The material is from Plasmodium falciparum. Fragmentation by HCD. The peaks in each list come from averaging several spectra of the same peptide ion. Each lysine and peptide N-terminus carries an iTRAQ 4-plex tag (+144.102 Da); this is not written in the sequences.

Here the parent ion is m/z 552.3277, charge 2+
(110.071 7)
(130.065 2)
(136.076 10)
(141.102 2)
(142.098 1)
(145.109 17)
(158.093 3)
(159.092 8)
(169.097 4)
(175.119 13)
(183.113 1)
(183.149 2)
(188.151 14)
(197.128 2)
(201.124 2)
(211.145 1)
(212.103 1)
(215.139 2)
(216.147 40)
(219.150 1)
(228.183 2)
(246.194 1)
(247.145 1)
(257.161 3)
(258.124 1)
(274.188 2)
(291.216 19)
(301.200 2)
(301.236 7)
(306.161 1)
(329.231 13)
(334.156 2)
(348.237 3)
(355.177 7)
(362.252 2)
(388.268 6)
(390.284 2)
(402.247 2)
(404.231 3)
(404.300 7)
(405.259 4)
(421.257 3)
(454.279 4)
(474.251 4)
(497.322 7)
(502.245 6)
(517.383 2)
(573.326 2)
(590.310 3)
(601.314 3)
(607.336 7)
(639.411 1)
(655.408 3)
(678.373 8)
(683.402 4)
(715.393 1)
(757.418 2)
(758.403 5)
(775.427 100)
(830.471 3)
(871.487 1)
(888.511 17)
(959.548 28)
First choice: AIPAWFVR
Confidence: very strong
Molecular formula: C52[13C]3H82N13[15N]O10; Monoisotopic mass: 1102.6409 Da; Explained intensity: 72%; Bonds covered: 7 of 7; Residues the ladder does not order: none
Fragment annotation:
m/z 175.119: y1
m/z 274.188: y2
m/z 421.257: y3
m/z 607.336: y4
m/z 678.373: y5
m/z 775.427: y6
m/z 888.511: y7
m/z 216.147: b1
m/z 329.231: b2
m/z 497.322: b4
m/z 683.402: b5
m/z 830.471: b6
m/z 158.093: y1-NH3
m/z 257.161: y2-NH3
m/z 404.231: y3-NH3
m/z 590.310: y4-NH3
m/z 758.403: y6-NH3
m/z 871.487: y7-NH3
m/z 188.151: a1
m/z 301.236: a2
m/z 655.408: a5
m/z 141.102: int. PA-CO
m/z 169.097: int. PA
m/z 183.149: int. IP-CO
m/z 211.145: int. IP
m/z 219.150: int. FV-CO
m/z 247.145: int. FV
m/z 258.124: int. AW
m/z 306.161: int. WF-CO
m/z 334.156: int. WF
m/z 355.177: int. PAW
m/z 502.245: int. PAWF
m/z 601.314: int. PAWFV
m/z 159.092: Imm-W
m/z 145.109: intact tag